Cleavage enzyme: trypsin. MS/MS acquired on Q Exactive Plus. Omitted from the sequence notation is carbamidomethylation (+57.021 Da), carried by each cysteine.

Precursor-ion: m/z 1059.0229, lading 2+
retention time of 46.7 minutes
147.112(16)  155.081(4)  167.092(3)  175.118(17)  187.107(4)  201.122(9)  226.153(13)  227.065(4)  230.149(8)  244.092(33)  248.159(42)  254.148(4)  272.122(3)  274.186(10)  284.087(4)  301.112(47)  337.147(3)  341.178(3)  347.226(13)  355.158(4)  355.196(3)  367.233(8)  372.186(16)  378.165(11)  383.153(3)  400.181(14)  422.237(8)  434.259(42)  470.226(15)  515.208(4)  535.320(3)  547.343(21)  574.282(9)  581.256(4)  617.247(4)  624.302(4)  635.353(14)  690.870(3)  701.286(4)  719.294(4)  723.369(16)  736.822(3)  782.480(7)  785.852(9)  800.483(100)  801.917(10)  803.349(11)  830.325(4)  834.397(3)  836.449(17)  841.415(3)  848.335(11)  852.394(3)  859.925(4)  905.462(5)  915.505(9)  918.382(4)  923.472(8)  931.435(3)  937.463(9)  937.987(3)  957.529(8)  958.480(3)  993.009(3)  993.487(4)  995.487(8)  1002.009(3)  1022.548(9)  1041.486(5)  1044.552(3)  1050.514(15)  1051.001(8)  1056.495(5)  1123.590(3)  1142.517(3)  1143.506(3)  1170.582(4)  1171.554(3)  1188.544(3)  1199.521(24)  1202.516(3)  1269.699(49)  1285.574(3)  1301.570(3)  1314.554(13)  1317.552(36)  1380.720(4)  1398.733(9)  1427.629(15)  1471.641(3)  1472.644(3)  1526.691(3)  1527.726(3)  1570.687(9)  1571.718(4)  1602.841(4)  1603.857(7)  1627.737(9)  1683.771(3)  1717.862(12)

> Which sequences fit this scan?
  DQGVDGFEPKEDPGVISVTK (99%)

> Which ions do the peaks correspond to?
y8 800.48, y12 1269.70, b3 301.11, y4 434.26, y2 248.16, b12 1317.55, b2 244.09, y5 547.34, y1 147.11, a4 372.19, parent-NH3^2 1050.51, PKED internal 470.23, y12^2 635.35, b4 400.18, y3 347.23, PK internal 226.15, y16 1717.86, b8 848.34, y15^2 801.92, y13 1398.73, IS internal 201.12, y18^2 937.46, b15 1570.69, b15^2 785.85, y9 915.51, PGVI internal 367.23, y2-H2O 230.15, y8-H2O 782.48, y15 iso1 1603.86, b5 515.21, y13-H2O 1380.72, PGV internal 254.15, b8-H2O 830.33, b2-NH3 227.07, b7-H2O 701.29, y15 1602.84, PG internal 155.08, b3-NH3 284.09, SV internal 187.11, b7 719.29, y10 1044.55, GVD internal 272.12, b14 iso1 1472.64, b4-NH3 383.15, b11 1202.52, y13-H2O^2 690.87, b14 1471.64, b16 1683.77, EPK internal 355.20